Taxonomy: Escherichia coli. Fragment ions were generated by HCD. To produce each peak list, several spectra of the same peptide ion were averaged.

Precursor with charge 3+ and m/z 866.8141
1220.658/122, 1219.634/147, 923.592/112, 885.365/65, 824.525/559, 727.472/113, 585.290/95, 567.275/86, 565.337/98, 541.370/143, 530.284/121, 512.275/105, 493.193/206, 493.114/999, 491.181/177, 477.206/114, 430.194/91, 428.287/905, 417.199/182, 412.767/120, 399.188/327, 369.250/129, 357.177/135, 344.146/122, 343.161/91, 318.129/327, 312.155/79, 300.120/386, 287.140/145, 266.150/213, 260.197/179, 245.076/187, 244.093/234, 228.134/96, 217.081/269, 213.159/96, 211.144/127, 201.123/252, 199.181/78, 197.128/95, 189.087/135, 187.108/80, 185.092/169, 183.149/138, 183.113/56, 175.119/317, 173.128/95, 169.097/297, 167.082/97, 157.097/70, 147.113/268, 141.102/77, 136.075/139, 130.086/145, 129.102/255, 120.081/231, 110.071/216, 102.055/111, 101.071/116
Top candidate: SETVLFSVQDLIDEVVPSVLPAIK - 0.99
Bonds covered: 11 of 23
Organism: Escherichia coli
Assigned peaks:
1220.658/122 (?), 1219.634/147 (?), 923.592/112 (y9), 885.365/65 (?), 824.525/559 (y8), 727.472/113 (y7), 585.290/95 (?), 567.275/86 (?), 565.337/98 (internal PSVLPA), 541.370/143 (y5), 530.284/121 (b5), 512.275/105 (b5-H2O), 493.193/206 (?), 493.114/999 (?), 491.181/177 (?), 477.206/114 (?), 430.194/91 (internal SVQD), 428.287/905 (y4), 417.199/182 (b4), 412.767/120 (y8++), 399.188/327 (b4-H2O), 369.250/129 (?), 357.177/135 (internal QDL), 344.146/122 (internal DEV), 343.161/91 (internal VQD), 318.129/327 (b3), 312.155/79 (?), 300.120/386 (b3-H2O), 287.140/145 (?), 266.150/213 (?), 260.197/179 (y2), 245.076/187 (internal DE), 244.093/234 (internal QD), 228.134/96 (internal VQ), 217.081/269 (b2), 213.159/96 (internal VL), 211.144/127 (internal LP), 201.123/252 (internal TV), 199.181/78 (?), 197.128/95 (internal VP), 189.087/135 (a2), 187.108/80 (internal SV), 185.092/169 (internal PS), 183.149/138 (internal LP-CO), 183.113/56 (internal TV-H2O), 175.119/317 (?), 173.128/95 (internal TV-CO), 169.097/297 (internal PA), 167.082/97 (internal PS-H2O), 157.097/70 (internal PS-CO), 147.113/268 (y1), 141.102/77 (internal PA-CO), 136.075/139 (?), 130.086/145 (y1-NH3), 129.102/255 (y1-H2O), 120.081/231 (imm. F), 110.071/216 (?), 102.055/111 (imm. E), 101.071/116 (imm. Q)